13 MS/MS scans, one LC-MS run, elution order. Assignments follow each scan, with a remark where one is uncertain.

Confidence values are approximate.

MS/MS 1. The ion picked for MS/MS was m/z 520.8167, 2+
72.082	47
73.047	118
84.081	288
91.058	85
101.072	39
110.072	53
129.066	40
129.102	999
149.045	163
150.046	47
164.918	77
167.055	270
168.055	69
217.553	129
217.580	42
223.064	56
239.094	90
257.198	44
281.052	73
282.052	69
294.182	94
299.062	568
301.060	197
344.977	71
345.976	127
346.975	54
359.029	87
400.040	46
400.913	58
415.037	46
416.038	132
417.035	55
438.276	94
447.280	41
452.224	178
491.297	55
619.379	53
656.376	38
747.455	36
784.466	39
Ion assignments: 294.182 y2+ +KF | 656.376 y5+ +SFK | 784.466 y6+ +K | 129.066 b2+ +GA | 747.455 b7+ | 438.276 b8++ +K | 101.072 a2+ | 84.081 immonium K-NH3
Proposed peptides: {"GAKKSFKKF": 0.90}
Elemental formula: C50H81N13O11 | Stretches of unproven order: G1-A2, S5-K7

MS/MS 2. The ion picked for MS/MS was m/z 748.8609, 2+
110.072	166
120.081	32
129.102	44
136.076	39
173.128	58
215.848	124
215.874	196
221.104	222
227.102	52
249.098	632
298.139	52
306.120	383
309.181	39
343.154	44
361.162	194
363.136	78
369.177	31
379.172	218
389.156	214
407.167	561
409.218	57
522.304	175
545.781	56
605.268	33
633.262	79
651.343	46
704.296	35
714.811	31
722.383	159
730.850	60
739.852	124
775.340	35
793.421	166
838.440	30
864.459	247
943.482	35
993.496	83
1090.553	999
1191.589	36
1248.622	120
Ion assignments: 409.218 y3+ +RSF | 522.304 y4+ +I | 651.343 y5+ +E | 722.383 y6+ +A | 793.421 y7+ +A | 864.459 y8+ +A | 993.496 y9+ +E | 1090.553 y10+ +P | 545.781 y10++ | 1248.622 y12+ +GT | 249.098 b2+ +(pyro)-QH | 306.120 b3+ +G | 407.167 b4+ +T | 633.262 b6+ +PE | 704.296 b7+ +A | 775.340 b8+ +A | 389.156 b4-H2O+ | 221.104 a2+ | 379.172 a4+ | 605.268 a6+ | 739.852 precursor-H2O++ | 227.102 internal PE | 298.139 internal PEA | 369.177 internal PEAA | 110.072 immonium H | 120.081 immonium F
Proposed peptides: {"(pyro)-QHGTPEAAAEIRSF": 0.99}
Elemental formula: C65H97N19O22 | Stretches of unproven order: Q1-H2, R12-F14

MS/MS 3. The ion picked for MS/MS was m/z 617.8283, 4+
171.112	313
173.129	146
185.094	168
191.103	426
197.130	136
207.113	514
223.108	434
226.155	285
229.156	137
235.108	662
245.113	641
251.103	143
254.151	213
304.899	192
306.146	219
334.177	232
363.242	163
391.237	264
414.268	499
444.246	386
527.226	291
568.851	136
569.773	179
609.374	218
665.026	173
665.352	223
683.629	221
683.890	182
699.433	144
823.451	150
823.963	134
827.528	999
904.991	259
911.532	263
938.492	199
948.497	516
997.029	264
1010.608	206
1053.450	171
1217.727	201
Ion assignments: 827.528 y6+ | 414.268 y6++ | 1217.727 y10+ | 823.451 y14++ | 904.991 y15++ +Y | 948.497 y16++ +S | 997.029 y17++ +P | 665.026 y17+++ | 171.112 b2+ +AV | 334.177 b3+ +Y | 306.146 internal YAA
Proposed peptides: {"AVYAAPSYGYAHGYGIPIWRKK": 0.90}
Elemental formula: C119H170N30O28 | Stretches of unproven order: A1-V2, G9-H12, G13-I16, P17-K22

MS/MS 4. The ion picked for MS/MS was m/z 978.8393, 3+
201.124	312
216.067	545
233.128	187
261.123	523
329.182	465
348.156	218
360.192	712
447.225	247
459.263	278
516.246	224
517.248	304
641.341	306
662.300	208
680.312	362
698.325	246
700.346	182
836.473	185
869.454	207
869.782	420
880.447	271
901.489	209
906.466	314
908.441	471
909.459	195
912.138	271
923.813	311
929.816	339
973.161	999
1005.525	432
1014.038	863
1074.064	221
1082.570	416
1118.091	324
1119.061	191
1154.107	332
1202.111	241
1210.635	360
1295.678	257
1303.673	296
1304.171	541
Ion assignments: 836.473 y13++ | 1014.038 y16++ +PEE | 1082.570 y17++ +H | 1118.091 y18++ +A | 1210.635 y20++ +NA | 1303.673 y21++ +W | 869.454 y21+++ | 912.138 y22+++ +Q | 201.124 b2+ +SL | 329.182 b3+ +Q | 700.346 b6+ +WNA | 908.441 b8+ +AH | 1005.525 y16-NH3++ | 1074.064 y17-NH3++ | 1202.111 y20-NH3++ | 880.447 a8+ | 973.161 precursor-NH3+++ | 869.782 y21+++ isotope | 1304.171 y21++ isotope
Proposed peptides: {"SLQWNAAHPEEEREQINTLPLRRF": 0.90}
Elemental formula: C129H200N40O39 | Stretches of unproven order: S1-L2, N5-A6, P9-E11, E12-F24

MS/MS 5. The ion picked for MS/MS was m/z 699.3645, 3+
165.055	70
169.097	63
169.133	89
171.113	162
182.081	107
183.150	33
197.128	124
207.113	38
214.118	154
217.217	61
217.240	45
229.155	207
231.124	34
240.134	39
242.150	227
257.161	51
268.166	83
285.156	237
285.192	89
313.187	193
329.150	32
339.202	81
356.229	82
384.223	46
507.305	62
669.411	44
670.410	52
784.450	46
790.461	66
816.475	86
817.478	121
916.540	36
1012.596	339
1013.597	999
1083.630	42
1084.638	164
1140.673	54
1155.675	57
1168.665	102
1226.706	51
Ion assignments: 182.081 y1+ +Y | 329.150 y2+ +F | 790.461 b8+
Proposed peptides: {"KHGPLSVAIDASQKTFSFY": 0.60}

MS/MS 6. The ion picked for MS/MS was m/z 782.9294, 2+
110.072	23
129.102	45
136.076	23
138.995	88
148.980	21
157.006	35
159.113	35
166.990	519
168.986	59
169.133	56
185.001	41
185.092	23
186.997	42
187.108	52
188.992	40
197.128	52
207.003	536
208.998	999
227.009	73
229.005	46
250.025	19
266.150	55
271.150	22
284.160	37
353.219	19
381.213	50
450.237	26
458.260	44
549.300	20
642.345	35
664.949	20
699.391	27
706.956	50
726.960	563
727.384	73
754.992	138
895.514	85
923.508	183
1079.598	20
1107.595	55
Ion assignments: 458.260 y5+ | 642.345 y7+ +PS | 271.150 b2+ +NR | 727.384 b6+ | 923.508 b8+ +PV | 1107.595 b10+ +PS | 699.391 a6+ | 895.514 a8+ | 1079.598 a10+ | 136.076 immonium Y
Proposed peptides: {"NRPYPVPVPSPVSVG": 0.90}
Elemental formula: C72H113N19O20 | Stretches of unproven order: N1-R2, P3-V6, P7-V8, P9-S10, P11-G15

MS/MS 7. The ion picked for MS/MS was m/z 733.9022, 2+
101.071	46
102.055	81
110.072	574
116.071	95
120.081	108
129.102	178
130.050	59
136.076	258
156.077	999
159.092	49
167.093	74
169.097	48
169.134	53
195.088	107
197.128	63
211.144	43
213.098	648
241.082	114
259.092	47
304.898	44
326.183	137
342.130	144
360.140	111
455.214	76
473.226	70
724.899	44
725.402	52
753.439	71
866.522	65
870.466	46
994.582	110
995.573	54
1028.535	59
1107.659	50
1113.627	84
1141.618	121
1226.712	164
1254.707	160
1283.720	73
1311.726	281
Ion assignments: 156.077 y1+ +H | 213.098 y2+ +G | 326.183 y3+ +L | 753.439 y7+ | 866.522 y8+ +L | 994.582 y9+ +Q | 1107.659 y10+ +L | 130.050 b1+ +(ac)-S | 259.092 b2+ +E | 360.140 b3+ +T | 473.226 b4+ +L | 870.466 b7+ +QLR | 1028.535 b9+ +GT | 1141.618 b10+ +L | 1254.707 b11+ +L | 1311.726 b12+ +G | 195.088 y2-H2O+ | 241.082 b2-H2O+ | 342.130 b3-H2O+ | 455.214 b4-H2O+ | 102.055 a1+ | 1113.627 a10+ | 1226.712 a11+ | 724.899 precursor-H2O++ | 101.071 immonium Q | 110.072 immonium H | 725.402 precursor-H2O++ isotope
Proposed peptides: {"(ac)-SETLQLRGTLLGH": 0.99}
Elemental formula: C63H107N19O21 | Stretches of unproven order: G8-T9

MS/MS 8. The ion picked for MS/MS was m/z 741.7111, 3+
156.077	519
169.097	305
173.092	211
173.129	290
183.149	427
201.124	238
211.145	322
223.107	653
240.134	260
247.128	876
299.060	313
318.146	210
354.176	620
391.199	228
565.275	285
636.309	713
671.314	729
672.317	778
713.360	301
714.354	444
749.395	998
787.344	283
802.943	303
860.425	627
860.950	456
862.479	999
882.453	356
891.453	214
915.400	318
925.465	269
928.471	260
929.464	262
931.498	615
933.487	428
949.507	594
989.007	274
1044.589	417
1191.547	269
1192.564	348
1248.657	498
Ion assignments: 247.128 y2+ +VE | 565.275 b5+ | 636.309 b6+ +A | 749.395 b7+ +L | 862.479 b8+ +L | 949.507 b9+ +S | 1248.657 b12+ +LGE | 802.943 b15++ +KLD | 989.007 b18++ +DEQ | 672.317 y12-H2O++ | 931.498 b9-H2O+ | 1044.589 b10-H2O+ | 173.092 a2+ | 173.129 internal LS-CO | 201.124 internal LS
Proposed peptides: {"AELNHALLSLGEKLDDEQVE": 0.90}
Elemental formula: C95H155N25O36 | Stretches of unproven order: A1-H5, L10-E12, K13-D15, D16-Q18, V19-E20

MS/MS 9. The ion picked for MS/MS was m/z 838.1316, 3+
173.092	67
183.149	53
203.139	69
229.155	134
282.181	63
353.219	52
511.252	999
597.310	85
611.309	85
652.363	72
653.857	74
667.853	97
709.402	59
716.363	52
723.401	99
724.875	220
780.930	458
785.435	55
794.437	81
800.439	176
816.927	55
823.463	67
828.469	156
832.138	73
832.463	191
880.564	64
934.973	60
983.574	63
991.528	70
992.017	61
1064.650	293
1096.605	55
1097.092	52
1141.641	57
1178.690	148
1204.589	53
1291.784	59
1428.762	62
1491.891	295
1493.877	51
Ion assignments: 203.139 y2+ +AI | 880.564 y8+ | 1064.650 y10+ +PS | 1178.690 y11+ +N | 1291.784 y12+ +L | 1491.891 y14+ +SL | 511.252 b8++ | 611.309 b10++ +SL | 667.853 b11++ +L | 724.875 b12++ +N | 1204.589 b10-NH3+ | 716.363 b12-NH3++ | 934.973 b16-NH3++ | 832.463 precursor-NH3+++ | 173.092 internal TA
Proposed peptides: {"AFRRNNFDSLLNPSPRLPITAI": 0.90}
Elemental formula: C113H182N34O31 | Stretches of unproven order: A1-D8, S9-L10, P13-S14, P15-T20, A21-I22

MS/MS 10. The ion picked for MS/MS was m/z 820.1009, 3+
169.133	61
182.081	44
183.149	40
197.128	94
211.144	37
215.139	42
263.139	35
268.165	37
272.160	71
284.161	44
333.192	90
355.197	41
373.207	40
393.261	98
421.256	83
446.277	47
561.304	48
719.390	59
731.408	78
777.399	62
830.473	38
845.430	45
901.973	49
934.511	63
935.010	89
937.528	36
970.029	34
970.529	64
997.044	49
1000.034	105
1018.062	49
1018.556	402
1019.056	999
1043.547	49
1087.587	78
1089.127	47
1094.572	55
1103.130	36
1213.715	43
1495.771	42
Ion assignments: 333.192 y2+ +WK | 446.277 y3+ +L | 561.304 y4+ +D | 731.408 y6+ +GL | 830.473 y7+ +V | 1495.771 y13+ | 845.430 y15++ +GH | 901.973 y16++ +I | 1000.034 y18++ +PV | 1043.547 y19++ +S | 272.160 b3+ +SAL | 373.207 b4+ +T | 355.197 b4-H2O+ | 284.161 internal SPV
Proposed peptides: {"SALTSPVIGHGWGHDLVGLDLWK": 0.99}
Elemental formula: C114H172N30O31 | Stretches of unproven order: S1-L3, P6-V7, G9-H10, G11-L16, G18-L19, W22-K23

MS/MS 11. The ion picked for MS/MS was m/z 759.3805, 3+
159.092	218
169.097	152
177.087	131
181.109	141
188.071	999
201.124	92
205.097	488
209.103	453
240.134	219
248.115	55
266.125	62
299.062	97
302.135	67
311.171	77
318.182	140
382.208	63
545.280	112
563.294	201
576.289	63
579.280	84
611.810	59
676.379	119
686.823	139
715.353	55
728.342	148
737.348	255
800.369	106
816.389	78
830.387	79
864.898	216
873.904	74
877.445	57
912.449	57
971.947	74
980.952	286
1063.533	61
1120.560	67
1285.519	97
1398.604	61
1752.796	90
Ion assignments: 177.087 y2+ +SA | 579.280 y6+ | 912.449 b9+
Proposed peptides: {"YGVAVSYTAPAAAAYVAAPAAYSA": 0.60}
Looks chimeric with: HAGPTVIGSGWGHDTWSVDLW [z=3] - 205.097 y1+ | 209.103 b2+ | 266.125 b3+ | 318.182 y2+ | 563.294 b6+ | 676.379 b7+ | 1063.533 b11+ | 1120.560 b12+

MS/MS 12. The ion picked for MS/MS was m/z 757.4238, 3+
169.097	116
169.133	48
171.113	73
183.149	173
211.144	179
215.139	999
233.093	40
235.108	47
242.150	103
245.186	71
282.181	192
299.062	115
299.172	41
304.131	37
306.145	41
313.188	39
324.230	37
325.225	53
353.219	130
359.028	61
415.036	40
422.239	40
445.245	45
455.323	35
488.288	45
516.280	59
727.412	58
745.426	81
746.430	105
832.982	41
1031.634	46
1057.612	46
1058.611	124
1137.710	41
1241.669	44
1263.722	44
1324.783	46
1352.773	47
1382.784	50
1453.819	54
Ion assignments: 215.139 y2+ +PV | 169.097 b2+ +AP | 282.181 b3+ +L | 353.219 b4+ +A | 516.280 b5+ +Y | 1382.784 b14+ | 1453.819 b15+ +A | 727.412 b15++ | 325.225 a4+ | 488.288 a5+ | 171.113 internal VA | 183.149 internal PL-CO | 211.144 internal PL | 235.108 internal AY | 242.150 internal VAA | 445.245 internal PLAY
Proposed peptides: {"APLAYSTPLVAARAAPLAYSAPV": 0.90}
Elemental formula: C106H168N26O29 | Stretches of unproven order: A1-P2, S6-A14, P16-A21, P22-V23

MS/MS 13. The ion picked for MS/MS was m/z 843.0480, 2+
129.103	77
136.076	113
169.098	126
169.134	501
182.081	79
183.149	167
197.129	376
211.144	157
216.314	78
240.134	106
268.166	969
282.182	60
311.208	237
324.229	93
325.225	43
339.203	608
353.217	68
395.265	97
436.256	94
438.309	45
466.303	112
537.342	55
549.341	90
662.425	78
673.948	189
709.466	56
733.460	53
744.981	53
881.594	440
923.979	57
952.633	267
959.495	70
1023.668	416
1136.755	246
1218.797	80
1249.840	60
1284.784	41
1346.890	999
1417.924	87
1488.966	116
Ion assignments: 881.594 y8+ | 952.633 y9+ +A | 1023.668 y10+ +A | 1136.755 y11+ +L | 1249.840 y12+ +I | 1346.890 y13+ +P | 673.948 y13++ | 1417.924 y14+ +A | 709.466 y14++ | 1488.966 y15+ +A | 744.981 y15++ | 197.129 b2+ +PV | 268.166 b3+ +A | 339.203 b4+ +A | 436.256 b5+ +P | 549.341 b6+ +I | 662.425 b7+ +L | 733.460 b8+ +A | 129.103 y1-H2O+ | 169.134 a2+ | 311.208 a4+ | 169.098 internal AP | 183.149 internal PI-CO | 211.144 internal PI | 240.134 internal AAP | 282.182 internal API | 324.229 internal PIL | 353.217 internal AAPI | 395.265 internal APIL | 466.303 internal PILAA
Proposed peptides: {"PVAAPILAAPAARLLLK": 0.99}
Elemental formula: C80H141N21O18 | Stretches of unproven order: P1-V2, P10-K17

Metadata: Sample organism: Hermetia illucens. The sample: material: whole larvae; time: fifth-instar larvae, 24 h after challenge; treatment: untreated control; extract: 8 M urea lysate, ultrafiltration filtrate (peptides). Was there a digestion step? No, the peptides were measured without protease treatment. Instrument: Q Exactive HF-X; fragmentation: HCD.